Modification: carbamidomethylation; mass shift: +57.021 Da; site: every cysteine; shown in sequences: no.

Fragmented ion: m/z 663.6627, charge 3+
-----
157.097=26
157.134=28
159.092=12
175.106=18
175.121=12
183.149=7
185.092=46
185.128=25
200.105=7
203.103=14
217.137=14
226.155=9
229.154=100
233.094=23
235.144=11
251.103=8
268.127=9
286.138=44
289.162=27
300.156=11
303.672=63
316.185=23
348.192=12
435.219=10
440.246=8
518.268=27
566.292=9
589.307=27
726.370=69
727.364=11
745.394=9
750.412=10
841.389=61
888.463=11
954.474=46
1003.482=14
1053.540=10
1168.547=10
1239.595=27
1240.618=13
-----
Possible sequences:
1. TTTTTMIADVLN(deam)HAGQSAR: 0.99
Modified residues: deamidation on N12
Chemical formula: C81H137N25O31S
Share of listed intensity explained: 55%
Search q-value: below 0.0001
Protein's organism: Streptococcus mutans
Precursor neutral mass: 1987.966 Da
What each peak is: y(7) at 726.370; y(8) at 841.389; b(2)-18 at 185.092; y(9) at 954.474; b(3)-18 at 286.138; int IA-28 at 157.134; y(5) at 518.268; y(6) at 589.307; y(12) at 1239.595; int IA at 185.128; int TM at 233.094; a(2) at 175.106; b(2) at 203.103; y(1) at 175.121; b(14)-18^2+ at 727.364; int IAD at 300.156; y(10) at 1053.540; y(11) at 1168.547

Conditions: organism=Streptococcus mutans serotype C. Sample conditions: material: cytoplasmic membrane; medium: Terleckyj defined medium; genotype: wild type. The proteins were cleaved with trypsin. MS instrument: Q Exactive HF.